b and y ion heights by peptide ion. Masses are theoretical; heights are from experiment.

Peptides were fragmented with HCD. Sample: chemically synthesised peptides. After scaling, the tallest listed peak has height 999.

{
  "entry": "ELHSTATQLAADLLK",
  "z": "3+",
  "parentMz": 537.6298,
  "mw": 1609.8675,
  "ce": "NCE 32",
  "peak_list": [[630.382, 999, "y6"], [743.466, 519, "y7"], [559.345, 450, "y5"], [639.310, 230, "b6"], [868.416, 190, "b8"], [260.197, 150, "y2"], [373.281, 150, "y3"], [380.193, 140, "b3"], [488.308, 140, "y4"], [147.113, 120, "y1"], [740.357, 120, "b7"], [370.682, 70, "b7^2"], [568.273, 70, "b5"], [434.712, 60, "b8^2"], [467.225, 60, "b4"], [871.525, 50, "y8"], [315.695, 30, "y6^2"], [372.237, 30, "y7^2"], [491.254, 30, "b9^2"], [243.134, 10, "b2"], [320.158, 10, "b6^2"], [981.500, 10, "b9"]]
}

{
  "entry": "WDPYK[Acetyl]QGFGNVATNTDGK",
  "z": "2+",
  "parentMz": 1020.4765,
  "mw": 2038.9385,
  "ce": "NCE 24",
  "peak_list": [[869.923, 999, "y16^2"], [1180.559, 200, "y12"], [976.469, 120, "y10"], [1308.618, 120, "y13"], [706.337, 110, "y7"], [861.400, 100, "b15^2"], [732.335, 90, "b5"], [635.299, 70, "y6"], [860.394, 70, "b6"], [534.252, 60, "y5"], [204.134, 40, "y2"], [1064.484, 40, "b8"], [1123.538, 40, "y11"], [1478.723, 40, "y14"], [420.209, 30, "y4"], [805.405, 30, "y8"], [919.448, 30, "y9"], [927.437, 30, "y17^2"], [1334.616, 30, "b11"], [319.161, 20, "y3"], [302.114, 10, "b2"], [739.865, 10, "y14^2"], [821.397, 10, "y15^2"], [917.415, 10, "b7"], [1641.787, 10, "y15"]]
}

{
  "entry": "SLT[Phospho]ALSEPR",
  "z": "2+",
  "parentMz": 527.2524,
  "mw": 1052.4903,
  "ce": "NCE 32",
  "peak_list": [[488.246, 999, "y4"], [601.330, 989, "y5"], [272.172, 799, "y2"], [672.367, 559, "y6"], [201.123, 300, "b2"], [175.119, 130, "y1"], [382.137, 120, "b3"], [401.214, 110, "y3"], [853.382, 80, "y7"], [453.174, 50, "b4"], [301.169, 40, "y5^2"], [336.687, 10, "y6^2"]]
}